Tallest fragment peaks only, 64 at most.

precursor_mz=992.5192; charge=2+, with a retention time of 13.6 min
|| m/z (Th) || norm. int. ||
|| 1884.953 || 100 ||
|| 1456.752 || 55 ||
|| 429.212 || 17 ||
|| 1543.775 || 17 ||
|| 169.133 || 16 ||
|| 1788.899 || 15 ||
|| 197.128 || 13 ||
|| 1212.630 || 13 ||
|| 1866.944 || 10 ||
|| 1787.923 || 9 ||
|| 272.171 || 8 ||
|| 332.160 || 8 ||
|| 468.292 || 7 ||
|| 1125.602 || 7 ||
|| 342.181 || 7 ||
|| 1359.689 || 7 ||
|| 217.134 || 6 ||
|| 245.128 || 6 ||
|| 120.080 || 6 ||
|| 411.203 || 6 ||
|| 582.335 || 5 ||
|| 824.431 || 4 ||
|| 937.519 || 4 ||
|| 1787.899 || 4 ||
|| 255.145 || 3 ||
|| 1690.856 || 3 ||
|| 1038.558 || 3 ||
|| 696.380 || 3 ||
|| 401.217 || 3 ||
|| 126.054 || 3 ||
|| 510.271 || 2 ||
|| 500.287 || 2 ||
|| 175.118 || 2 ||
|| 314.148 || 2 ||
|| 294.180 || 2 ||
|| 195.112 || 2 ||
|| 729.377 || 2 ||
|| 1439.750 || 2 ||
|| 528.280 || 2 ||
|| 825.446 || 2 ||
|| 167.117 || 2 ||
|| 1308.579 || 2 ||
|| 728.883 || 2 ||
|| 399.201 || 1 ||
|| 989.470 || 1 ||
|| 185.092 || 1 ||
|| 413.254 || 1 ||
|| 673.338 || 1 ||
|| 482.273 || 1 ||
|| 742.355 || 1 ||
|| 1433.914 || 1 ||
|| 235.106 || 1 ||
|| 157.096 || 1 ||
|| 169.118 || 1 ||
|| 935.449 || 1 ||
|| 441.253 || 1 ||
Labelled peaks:
- 175.118: y1
- 272.171: y2
- 468.292: y4
- 582.335: y5
- 696.380: y6
- 824.431: y7
- 937.519: y8
- 1038.558: y9
- 1125.602: y10
- 1212.630: y11
- 1359.689: y12
- 1456.752: y13
- 728.883: y13 2+
- 1543.775: y14
- 1690.856: y15
- 1787.899: y16
- 1884.953: y17
- 197.128: b2
- 294.180: b3
- 441.253: b4
- 528.280: b5
- 255.145: y2-NH3
- 1866.944: y17-H2O
- 510.271: b5-H2O
- 169.133: a2
- 413.254: a4
- 500.287: a5
- 157.096: int. SP-CO
- 167.117: int. PP-CO
- 185.092: int. SP
- 195.112: int. PP
- 217.134: int. PF-CO
- 235.106: int. FS
- 245.128: int. PF
- 314.148: int. PFS-H2O
- 332.160: int. PFS
- 342.181: int. PPF
- 429.212: int. PPFS
- 120.080: imm F
Proposed sequence: VPPFSPFSSTLQNNPVPR [99%]
Formula: C91H138N24O26 | Error: +1.2 ppm | Intensity explained: 87%

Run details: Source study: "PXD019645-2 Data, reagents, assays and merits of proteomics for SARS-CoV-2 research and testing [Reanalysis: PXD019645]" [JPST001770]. Peptides were produced with trypsin as the protease. These spectra were measured on Orbitrap Fusion Lumos.